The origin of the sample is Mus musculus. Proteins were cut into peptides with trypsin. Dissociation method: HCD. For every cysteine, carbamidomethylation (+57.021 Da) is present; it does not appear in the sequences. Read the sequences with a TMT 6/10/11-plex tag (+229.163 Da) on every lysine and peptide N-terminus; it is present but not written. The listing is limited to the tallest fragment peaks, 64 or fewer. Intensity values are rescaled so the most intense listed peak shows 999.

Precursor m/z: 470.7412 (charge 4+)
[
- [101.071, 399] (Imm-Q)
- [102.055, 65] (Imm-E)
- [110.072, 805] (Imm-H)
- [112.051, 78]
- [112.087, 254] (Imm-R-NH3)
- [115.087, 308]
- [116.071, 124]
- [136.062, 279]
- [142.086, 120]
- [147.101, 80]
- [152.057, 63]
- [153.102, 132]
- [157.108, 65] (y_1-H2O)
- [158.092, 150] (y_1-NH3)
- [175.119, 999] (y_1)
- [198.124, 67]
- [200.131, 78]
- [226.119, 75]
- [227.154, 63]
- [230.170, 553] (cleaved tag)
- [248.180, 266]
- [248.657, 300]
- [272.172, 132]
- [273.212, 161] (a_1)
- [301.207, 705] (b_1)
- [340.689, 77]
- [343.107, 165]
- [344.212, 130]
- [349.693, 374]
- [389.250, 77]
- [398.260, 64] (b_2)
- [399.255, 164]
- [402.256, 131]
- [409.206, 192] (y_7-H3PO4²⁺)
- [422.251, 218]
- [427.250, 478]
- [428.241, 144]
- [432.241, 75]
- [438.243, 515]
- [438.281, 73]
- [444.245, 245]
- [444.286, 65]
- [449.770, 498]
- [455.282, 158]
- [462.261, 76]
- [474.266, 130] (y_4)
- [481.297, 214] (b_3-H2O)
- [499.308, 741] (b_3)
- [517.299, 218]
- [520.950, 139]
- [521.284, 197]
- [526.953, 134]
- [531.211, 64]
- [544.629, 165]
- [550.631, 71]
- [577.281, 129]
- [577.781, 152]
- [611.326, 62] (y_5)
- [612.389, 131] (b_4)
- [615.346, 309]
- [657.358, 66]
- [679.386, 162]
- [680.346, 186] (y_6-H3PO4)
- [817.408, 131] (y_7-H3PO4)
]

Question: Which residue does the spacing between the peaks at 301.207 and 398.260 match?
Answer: They sit 97.053 apart, and that matches proline (P) (residue mass 97.053).

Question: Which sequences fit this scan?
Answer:
* APTIQPQHS[+79.9663]HEAVR (confident)